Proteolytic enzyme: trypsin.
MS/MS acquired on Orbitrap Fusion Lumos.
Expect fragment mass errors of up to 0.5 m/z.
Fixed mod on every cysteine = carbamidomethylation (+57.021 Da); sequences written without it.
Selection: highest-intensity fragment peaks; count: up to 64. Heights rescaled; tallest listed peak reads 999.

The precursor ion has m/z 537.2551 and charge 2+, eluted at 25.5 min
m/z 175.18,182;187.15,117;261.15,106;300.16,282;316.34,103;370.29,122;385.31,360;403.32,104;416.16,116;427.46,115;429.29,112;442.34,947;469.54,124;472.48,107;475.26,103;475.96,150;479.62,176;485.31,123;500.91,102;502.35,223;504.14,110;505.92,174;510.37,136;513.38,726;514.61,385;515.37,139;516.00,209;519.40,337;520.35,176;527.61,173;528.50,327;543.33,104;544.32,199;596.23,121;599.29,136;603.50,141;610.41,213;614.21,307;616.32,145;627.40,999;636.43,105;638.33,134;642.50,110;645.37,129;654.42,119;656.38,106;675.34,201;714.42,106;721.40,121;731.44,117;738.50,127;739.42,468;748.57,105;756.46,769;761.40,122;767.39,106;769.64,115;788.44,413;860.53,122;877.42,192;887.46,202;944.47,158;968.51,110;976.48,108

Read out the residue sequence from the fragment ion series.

Precursor m/z = 537.2551, charge = 2+, neutral mass = 1072.496 Da.

y series, C-terminal end first, starting from the mass of water plus a proton (19.018):
y1 175.18: +156.16 = R
y3 385.31: +210.13 = possibly L/I + P (order not shown)
y4 442.34: +57.03 = G
y5 513.38: +71.04 = A
y6 627.40: +114.02 = N
y7 756.46: +129.06 = E
y8 887.46: +131.00 = M
y9 944.47: +57.01 = G
From the last y ion to the whole peptide (MH+): 129.03 = E

From these steps alone: EGMENAG<210.13>R.

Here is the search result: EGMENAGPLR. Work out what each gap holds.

- PL: calculated 210.137, observed 210.13
Total: 1072.497 Da calculated, 1072.496 Da from the precursor.

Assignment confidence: high, 99%
Peak assignments:
175.18  y1
385.31  y3
442.34  y4
513.38  y5
627.40  y6
756.46  y7
887.46  y8
944.47  y9
187.15  b2
610.41  y6-NH3
739.42  y7-NH3
300.16  b3-H2O
429.29  b4-H2O
543.33  b5-H2O
614.21  b6-H2O
528.50  p-H2O^2